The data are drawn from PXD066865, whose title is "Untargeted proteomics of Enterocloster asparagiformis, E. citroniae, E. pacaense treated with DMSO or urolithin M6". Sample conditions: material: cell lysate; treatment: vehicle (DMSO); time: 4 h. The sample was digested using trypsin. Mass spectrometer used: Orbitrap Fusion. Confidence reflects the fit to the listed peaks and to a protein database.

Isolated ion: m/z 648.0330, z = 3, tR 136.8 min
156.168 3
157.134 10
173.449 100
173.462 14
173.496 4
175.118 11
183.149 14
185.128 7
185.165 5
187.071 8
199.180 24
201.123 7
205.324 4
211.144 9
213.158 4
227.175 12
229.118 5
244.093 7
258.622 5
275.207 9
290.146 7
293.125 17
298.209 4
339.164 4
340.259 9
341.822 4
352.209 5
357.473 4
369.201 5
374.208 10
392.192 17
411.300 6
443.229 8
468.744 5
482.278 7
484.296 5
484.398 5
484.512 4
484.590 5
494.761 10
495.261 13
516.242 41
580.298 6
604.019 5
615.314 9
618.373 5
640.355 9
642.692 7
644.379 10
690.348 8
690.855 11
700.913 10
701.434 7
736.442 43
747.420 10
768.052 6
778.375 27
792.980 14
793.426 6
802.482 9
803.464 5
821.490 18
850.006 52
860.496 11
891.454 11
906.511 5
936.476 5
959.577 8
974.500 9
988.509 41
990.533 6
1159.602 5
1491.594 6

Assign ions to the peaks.
244.093 (b3), 275.207 (y2), 618.373 (y5), 644.379 (y11(2+)), 700.913 (y12(2+)), 736.442 (y13(2+)), 747.420 (y6), 792.980 (y14(2+)), 821.490 (y15(2+)), 850.006 (y16(2+)), 860.496 (y7), 959.577 (y8)

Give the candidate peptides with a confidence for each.
#1 GGEGGIALAEKVLETLEKK (secure, 99%)

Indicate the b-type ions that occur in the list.
b3.

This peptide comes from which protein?
Formate--tetrahydrofolate ligase (fhs, C0D989, [Clostridium] asparagiforme), residues 412 to 430.